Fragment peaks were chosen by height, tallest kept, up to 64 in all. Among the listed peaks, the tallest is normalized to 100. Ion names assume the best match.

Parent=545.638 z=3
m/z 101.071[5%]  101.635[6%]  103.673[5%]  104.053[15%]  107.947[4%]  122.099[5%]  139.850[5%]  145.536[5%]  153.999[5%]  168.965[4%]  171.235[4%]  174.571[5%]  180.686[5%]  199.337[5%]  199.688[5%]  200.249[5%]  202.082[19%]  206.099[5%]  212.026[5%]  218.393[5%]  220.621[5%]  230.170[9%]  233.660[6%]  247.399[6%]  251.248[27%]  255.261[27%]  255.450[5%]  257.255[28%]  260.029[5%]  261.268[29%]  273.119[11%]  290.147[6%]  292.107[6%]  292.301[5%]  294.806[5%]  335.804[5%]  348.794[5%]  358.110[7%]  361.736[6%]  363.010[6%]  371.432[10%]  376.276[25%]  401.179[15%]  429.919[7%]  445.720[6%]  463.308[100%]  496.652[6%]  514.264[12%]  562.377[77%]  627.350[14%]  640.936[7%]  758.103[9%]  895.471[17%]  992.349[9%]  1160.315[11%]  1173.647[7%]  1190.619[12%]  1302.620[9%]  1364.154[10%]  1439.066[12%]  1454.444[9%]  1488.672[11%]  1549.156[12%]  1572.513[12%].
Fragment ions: 376.276 y1; 463.308 y2; 562.377 y3; 202.082 b3; 273.119 b4; 401.179 b5; 514.264 b6; 627.350 b7; 101.071 imm Q; 104.053 imm M; 230.170 intact tag
Top candidate: SGGAQLLSDMIVSK(tmt) 99%
Modified residues: a TMT 6/10/11-plex tag on K14
Theoretical neutral mass: 1633.8912 Da
Backbone bonds with an ion: 8 of 13
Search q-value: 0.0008
Residues whose order the peaks leave open: S1-G3, S8-I11

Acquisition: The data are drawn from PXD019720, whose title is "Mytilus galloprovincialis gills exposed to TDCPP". The biological source of the sample is Mytilus galloprovincialis. The sample: run type: fraction series; material: gills; mixed conditions: control, solvent control (acetone) and TDCPP 10 µg/L at 7 and 28 days; extract: high pH reversed-phase peptide fraction; fraction: fraction 4. The proteins were cleaved with trypsin. Spectra from LTQ Orbitrap Elite.